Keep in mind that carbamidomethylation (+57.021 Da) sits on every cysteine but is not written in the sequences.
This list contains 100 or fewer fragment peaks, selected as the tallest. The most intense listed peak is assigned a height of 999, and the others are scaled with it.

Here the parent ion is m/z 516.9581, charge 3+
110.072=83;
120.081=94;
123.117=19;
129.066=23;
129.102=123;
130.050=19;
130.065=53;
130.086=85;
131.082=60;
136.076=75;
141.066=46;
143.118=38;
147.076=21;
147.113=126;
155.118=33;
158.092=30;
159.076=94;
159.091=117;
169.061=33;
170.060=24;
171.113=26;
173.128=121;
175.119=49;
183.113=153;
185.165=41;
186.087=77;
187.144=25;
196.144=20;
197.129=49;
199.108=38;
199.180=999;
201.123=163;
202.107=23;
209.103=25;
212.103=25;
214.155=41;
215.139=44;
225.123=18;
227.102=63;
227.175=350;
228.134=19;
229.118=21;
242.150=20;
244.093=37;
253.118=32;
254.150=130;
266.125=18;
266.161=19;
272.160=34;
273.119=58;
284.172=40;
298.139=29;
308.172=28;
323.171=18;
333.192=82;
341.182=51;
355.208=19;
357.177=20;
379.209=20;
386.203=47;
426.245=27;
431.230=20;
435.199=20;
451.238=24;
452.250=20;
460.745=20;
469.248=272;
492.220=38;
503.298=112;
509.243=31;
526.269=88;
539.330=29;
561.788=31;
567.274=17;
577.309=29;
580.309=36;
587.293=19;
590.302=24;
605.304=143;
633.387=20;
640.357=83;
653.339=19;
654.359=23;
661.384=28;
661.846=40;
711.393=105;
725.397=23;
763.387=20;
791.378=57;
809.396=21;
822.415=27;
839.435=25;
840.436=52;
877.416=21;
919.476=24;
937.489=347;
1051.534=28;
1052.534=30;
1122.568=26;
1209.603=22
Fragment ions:
| m/z | ion |
|---|---|
| 147.11 | y1 +K |
| 333.19 | y2 +W |
| 503.30 | y4 +GL |
| 640.36 | y5 +H |
| 711.39 | y6 +A |
| 840.44 | y7 +E |
| 937.49 | y8 +P |
| 469.25 | y8++ |
| 1051.53 | y9 +N |
| 526.27 | y9++ |
| 1122.57 | y10 +A |
| 561.79 | y10++ |
| 1209.60 | y11 +S |
| 605.30 | y11++ |
| 661.85 | y12++ +L |
| 227.18 | b2 +LI |
| 129.10 | y1-H2O |
| 130.09 | y1-NH3 |
| 919.48 | y8-H2O |
| 653.34 | y12-NH3++ |
| 199.18 | a2 |
| 131.08 | int SA-CO |
| 141.07 | int SA-H2O |
| 143.12 | int GL-CO |
| 158.09 | int AN-CO |
| 159.08 | int SA |
| 171.11 | int GL |
| 173.13 | int LS-CO |
| 183.11 | int LS-H2O |
| 186.09 | int AN |
| 199.11 | int PE-CO |
| 201.12 | int LS |
| 209.10 | int AH |
| 212.10 | int NP |
| 227.10 | int PE |
| 254.15 | int LSA-H2O |
| 266.13 | int AHG |
| 272.16 | int LSA |
| 273.12 | int SAN |
| 298.14 | int PEA |
| 308.17 | int HGL |
| 379.21 | int AHGL |
| 386.20 | int LSAN |
| 435.20 | int PEAH |
| 492.22 | int PEAHG |
| 110.07 | imm. H |
| 159.09 | imm. W |
| 1052.53 | y9 13C |
First choice: LILSANPEAHGLWK (confidence 99%)
Formula: C72H113N19O19
Error: +4.2 ppm
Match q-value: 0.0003
Neutral mass: 1547.852 Da
Order not fixed by the main ion series: G11-L12

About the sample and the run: The proteins were cleaved with trypsin. Acquisition details: instrument Q Exactive, fragmentation HCD.